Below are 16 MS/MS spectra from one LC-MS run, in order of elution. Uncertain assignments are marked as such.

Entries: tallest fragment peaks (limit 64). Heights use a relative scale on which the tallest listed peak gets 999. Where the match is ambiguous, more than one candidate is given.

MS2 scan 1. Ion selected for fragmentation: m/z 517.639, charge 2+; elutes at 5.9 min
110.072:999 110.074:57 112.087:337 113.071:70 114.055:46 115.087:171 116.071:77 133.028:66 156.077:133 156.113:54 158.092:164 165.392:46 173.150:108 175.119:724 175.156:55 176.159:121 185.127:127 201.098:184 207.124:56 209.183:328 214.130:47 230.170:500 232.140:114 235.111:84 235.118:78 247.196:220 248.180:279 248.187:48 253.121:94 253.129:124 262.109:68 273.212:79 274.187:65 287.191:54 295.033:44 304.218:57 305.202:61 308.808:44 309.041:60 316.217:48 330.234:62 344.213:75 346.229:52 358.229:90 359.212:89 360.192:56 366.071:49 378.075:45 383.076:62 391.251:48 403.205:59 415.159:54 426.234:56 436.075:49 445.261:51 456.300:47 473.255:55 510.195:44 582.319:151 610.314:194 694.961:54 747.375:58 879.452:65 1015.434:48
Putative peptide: unknown
Neutral mass: 1033.263 Da

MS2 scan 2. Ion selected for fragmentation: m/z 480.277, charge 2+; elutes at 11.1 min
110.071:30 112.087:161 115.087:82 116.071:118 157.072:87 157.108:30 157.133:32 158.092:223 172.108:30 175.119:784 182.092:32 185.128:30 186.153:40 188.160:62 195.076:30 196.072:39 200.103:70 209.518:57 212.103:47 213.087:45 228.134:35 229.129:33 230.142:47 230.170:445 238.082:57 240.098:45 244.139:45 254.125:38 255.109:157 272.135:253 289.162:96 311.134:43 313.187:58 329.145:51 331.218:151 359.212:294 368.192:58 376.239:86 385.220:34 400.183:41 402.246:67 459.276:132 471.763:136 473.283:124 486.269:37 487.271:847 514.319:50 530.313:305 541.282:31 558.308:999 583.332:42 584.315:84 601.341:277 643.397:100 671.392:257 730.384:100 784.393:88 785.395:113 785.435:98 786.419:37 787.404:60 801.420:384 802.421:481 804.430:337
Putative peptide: (+229.16)-EAAGLNR
Certainty: low, 55%
Alternative assignments: (+229.16)-EAAGNLR (very low, 10%)
Two adjacent residues could be the other way round.
Neutral mass: 958.539 Da
Assignments, taking the likeliest candidate: 112.087 [Imm-R-NH3]; 157.108 [y1-H2O]; 158.092 [y1-NH3]; 175.119 [y1]; 200.103 [internal-AAG]; 228.134 [internal-LN]; 230.170 [whole tag]; 272.135 [y2-NH3]; 289.162 [y2]; 313.187 [internal-AAGL]; 331.218 [a1]; 359.212 [b1]; 385.220 [y3-NH3]; 402.246 [y3]; 471.763 [precursor-NH3++]; 530.313 [a4]; 558.308 [b4]; 584.315 [y6-NH3]; 601.341 [y6]; 643.397 [a5]; 671.392 [b5]; 785.435 [b6]

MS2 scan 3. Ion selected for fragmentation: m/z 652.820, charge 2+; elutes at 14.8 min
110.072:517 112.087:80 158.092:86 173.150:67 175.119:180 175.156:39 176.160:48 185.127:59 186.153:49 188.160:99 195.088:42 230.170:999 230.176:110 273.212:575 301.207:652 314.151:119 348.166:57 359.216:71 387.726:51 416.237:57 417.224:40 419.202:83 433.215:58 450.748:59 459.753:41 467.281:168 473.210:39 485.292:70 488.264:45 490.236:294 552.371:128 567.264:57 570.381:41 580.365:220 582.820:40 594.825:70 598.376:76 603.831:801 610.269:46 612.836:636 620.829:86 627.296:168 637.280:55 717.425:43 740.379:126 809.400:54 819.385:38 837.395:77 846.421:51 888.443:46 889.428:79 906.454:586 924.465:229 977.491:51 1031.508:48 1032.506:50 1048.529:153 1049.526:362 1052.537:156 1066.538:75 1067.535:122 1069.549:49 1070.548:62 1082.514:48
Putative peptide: unknown
Neutral mass: 1303.625 Da

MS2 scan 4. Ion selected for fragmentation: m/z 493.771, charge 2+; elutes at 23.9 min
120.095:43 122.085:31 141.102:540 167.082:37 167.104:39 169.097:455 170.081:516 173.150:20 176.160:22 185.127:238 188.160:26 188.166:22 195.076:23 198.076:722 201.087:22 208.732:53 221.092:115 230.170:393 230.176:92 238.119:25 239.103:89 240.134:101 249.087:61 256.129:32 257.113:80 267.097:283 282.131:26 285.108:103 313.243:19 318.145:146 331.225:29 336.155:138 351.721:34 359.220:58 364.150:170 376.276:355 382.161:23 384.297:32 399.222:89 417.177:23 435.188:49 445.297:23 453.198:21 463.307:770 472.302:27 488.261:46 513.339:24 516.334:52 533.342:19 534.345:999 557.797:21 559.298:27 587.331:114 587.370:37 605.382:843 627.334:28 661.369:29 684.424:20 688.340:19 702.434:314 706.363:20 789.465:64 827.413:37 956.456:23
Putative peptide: no peptide assigned
Neutral mass: 985.527 Da

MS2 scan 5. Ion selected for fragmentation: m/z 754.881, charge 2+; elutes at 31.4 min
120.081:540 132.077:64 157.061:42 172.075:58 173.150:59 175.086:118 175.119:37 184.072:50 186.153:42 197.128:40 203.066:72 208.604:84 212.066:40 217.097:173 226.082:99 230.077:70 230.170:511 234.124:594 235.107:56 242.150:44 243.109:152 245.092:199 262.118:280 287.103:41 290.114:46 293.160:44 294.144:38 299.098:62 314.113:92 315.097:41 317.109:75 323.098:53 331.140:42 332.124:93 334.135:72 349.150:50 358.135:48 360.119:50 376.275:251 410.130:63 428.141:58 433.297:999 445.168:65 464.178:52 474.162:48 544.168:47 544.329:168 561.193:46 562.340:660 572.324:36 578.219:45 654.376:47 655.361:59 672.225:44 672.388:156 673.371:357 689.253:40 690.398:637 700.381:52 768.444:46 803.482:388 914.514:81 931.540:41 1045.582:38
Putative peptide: no reliable match
Neutral mass: 1507.747 Da

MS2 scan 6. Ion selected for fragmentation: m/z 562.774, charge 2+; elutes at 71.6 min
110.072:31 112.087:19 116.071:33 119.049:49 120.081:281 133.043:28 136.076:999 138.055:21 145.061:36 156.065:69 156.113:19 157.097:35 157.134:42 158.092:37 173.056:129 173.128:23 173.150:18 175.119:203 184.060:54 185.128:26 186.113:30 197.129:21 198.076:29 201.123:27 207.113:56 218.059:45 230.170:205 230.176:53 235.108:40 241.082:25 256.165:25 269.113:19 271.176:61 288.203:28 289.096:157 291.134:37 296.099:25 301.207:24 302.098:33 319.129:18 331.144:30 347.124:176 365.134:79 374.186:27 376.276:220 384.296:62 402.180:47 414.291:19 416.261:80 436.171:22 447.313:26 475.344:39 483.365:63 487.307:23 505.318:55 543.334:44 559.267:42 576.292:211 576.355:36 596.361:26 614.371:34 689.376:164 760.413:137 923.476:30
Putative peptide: not identified
Neutral mass: 1123.533 Da

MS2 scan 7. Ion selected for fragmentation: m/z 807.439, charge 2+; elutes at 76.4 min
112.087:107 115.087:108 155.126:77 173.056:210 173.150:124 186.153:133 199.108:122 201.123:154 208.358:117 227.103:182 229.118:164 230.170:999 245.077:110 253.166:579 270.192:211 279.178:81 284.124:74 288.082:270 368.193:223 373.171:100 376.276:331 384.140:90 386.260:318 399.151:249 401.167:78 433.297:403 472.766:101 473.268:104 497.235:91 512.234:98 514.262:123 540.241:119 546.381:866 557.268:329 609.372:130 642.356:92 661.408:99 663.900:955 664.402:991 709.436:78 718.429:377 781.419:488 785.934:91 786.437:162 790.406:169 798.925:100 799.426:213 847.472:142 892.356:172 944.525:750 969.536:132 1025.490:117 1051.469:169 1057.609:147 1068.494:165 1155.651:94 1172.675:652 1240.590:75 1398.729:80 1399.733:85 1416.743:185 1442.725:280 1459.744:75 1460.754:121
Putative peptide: no peptide assigned
Neutral mass: 1612.863 Da

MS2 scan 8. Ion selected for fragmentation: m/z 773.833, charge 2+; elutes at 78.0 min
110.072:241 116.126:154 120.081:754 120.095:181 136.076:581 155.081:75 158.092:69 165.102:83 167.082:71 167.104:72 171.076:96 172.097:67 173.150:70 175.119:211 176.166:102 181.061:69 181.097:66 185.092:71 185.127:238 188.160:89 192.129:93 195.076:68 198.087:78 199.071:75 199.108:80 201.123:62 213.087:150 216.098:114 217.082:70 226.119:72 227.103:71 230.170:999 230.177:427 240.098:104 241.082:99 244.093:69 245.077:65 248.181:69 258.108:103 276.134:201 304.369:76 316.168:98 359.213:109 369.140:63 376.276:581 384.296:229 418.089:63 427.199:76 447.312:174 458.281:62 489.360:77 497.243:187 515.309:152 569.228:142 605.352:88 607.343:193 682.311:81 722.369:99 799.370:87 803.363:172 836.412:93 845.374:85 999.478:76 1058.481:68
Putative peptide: no peptide assigned
Neutral mass: 1545.651 Da

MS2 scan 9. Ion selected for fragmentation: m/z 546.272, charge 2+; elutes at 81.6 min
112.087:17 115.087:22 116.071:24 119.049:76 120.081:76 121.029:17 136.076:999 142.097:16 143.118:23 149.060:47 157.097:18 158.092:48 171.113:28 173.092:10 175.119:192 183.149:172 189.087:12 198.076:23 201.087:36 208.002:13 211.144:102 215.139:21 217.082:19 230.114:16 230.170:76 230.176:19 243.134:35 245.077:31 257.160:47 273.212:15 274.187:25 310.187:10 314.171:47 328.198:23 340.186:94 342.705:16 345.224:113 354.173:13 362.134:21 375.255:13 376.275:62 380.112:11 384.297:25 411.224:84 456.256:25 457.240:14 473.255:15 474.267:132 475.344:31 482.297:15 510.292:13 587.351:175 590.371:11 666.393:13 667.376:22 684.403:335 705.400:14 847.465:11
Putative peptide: not identified
Neutral mass: 1090.529 Da

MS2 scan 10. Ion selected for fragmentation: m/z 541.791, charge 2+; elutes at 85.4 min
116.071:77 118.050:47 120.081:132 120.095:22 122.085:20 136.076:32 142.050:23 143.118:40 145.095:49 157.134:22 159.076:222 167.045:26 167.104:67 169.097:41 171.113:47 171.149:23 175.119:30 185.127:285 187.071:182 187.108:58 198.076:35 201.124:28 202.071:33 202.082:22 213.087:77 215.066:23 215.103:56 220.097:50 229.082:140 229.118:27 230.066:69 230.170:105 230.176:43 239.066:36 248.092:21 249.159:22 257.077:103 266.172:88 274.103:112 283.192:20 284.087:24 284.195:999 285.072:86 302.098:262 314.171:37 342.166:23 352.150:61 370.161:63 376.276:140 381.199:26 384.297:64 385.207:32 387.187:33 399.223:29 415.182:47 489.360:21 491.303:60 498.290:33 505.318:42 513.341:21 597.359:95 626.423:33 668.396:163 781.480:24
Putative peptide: no confident match
Neutral mass: 1081.567 Da

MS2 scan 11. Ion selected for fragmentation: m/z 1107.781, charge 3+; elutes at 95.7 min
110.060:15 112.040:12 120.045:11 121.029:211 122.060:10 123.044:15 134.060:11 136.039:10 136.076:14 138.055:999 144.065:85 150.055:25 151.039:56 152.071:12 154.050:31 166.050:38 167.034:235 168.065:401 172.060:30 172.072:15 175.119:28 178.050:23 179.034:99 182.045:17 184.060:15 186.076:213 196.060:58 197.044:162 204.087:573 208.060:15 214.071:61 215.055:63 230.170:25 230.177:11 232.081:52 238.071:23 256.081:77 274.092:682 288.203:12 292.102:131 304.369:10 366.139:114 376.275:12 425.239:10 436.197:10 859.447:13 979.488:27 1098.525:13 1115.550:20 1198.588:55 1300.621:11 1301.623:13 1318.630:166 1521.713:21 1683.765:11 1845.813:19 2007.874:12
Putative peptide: none found
Neutral mass: 3320.321 Da

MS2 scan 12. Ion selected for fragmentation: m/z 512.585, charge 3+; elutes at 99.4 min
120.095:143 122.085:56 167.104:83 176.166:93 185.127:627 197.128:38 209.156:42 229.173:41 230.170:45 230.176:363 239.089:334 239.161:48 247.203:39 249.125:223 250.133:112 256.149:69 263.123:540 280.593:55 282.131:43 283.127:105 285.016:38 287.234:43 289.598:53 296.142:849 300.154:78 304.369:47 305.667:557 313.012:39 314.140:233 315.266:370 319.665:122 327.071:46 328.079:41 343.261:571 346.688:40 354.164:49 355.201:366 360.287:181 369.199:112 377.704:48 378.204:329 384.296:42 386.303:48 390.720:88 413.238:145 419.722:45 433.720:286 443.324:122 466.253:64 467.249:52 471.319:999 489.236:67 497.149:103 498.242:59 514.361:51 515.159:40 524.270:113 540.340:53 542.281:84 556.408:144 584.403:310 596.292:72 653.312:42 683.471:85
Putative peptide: no peptide assigned
Neutral mass: 1534.733 Da

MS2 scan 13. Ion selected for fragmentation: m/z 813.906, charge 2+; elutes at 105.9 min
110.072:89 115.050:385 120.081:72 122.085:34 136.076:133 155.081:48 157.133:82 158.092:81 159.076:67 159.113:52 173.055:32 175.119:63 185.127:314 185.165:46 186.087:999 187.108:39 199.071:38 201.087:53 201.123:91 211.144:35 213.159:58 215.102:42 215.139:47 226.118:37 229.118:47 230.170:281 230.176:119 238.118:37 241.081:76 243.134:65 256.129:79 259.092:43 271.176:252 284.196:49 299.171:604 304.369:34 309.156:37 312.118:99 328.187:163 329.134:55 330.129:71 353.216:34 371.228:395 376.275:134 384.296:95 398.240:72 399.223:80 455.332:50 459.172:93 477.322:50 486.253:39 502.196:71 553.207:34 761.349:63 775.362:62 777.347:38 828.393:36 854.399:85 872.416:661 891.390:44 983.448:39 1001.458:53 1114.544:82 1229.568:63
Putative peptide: not identified
Neutral mass: 1625.797 Da

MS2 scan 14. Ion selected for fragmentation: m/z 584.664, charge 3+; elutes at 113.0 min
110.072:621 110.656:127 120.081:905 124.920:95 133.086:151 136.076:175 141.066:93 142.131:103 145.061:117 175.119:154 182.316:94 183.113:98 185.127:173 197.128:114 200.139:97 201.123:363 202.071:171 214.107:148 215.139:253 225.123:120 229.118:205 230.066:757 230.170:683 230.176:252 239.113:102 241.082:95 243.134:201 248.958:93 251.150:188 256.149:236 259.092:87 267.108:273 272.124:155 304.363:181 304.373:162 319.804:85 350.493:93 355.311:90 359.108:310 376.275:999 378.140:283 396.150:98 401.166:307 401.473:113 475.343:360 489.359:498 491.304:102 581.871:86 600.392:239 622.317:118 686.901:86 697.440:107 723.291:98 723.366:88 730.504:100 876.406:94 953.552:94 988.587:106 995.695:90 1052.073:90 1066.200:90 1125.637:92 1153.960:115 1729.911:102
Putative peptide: none found
Neutral mass: 1750.970 Da

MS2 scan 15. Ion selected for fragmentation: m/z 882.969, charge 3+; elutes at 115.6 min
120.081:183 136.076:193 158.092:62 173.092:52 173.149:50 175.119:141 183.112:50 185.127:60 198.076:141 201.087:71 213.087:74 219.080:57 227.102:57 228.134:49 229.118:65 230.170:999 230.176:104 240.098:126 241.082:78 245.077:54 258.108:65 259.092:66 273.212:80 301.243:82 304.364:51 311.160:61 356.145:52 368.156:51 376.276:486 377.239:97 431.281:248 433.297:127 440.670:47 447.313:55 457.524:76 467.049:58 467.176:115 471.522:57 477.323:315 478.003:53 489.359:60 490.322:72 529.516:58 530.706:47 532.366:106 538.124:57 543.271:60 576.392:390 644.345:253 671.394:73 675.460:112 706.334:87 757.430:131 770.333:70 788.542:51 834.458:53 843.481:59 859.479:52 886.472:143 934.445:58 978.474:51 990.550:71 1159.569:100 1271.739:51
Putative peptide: no peptide assigned
Neutral mass: 2645.885 Da

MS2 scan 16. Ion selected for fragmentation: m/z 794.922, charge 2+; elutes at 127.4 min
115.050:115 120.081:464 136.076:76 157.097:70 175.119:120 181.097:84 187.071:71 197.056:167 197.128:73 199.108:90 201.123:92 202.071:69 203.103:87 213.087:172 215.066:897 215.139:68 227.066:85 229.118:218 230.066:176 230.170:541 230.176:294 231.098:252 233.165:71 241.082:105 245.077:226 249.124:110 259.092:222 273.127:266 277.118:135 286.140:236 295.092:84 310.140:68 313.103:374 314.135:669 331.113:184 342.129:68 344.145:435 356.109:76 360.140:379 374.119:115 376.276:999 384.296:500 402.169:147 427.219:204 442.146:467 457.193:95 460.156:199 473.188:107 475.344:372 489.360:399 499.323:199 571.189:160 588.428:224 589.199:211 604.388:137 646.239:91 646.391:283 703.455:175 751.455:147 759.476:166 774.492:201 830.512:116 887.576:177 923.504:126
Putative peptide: none found
Neutral mass: 1587.829 Da

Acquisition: Organism: Homo sapiens. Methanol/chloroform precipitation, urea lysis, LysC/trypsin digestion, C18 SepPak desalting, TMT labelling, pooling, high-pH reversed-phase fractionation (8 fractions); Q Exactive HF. The sample: run type: fraction series; material: cells; fraction: 1. The proteins had been digested by trypsin. These are HCD spectra acquired on Q Exactive HF.